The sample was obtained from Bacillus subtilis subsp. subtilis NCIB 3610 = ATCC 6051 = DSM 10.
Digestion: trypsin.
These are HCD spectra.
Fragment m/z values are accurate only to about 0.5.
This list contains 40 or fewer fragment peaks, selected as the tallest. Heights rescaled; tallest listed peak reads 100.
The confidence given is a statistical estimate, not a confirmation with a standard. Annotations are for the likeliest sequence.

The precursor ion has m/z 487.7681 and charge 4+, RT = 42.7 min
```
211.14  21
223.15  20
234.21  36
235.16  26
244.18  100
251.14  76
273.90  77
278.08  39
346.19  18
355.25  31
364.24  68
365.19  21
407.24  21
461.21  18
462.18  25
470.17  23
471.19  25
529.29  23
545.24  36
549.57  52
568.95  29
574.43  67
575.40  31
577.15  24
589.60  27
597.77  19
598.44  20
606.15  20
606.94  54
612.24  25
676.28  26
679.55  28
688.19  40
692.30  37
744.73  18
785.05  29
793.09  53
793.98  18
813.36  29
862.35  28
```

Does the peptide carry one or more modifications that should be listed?
None to report.

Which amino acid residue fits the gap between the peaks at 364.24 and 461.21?
The spacing comes out at 96.97. That corresponds to proline (P), residue mass 97.05.

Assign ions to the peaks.
278.08 [y2], 346.19 [b3-H2O], 364.24 [b3], 365.19 [b3 isotope], 407.24 [y7(2+)], 461.21 [b4], 462.18 [y4], 549.57 [y10(2+)], 577.15 [y5], 606.15 [y11(2+)], 676.28 [y6], 688.19 [y12(2+)], 744.73 [y13(2+)], 793.09 [y14(2+)], 813.36 [y7]

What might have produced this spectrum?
{"LIHPLYNGNLHVDALMK": "99%"}

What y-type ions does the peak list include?
y2, y4, y5, y6, y7, y10, y11, y12, y13 and y14.

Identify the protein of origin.
Antilisterial bacteriocin subtilosin biosynthesis protein AlbE (albE, P71007), residues 79 to 95.

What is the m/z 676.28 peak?
m/z 676.28, ion y6, the last 6 residues (VDALMK), charge 1+.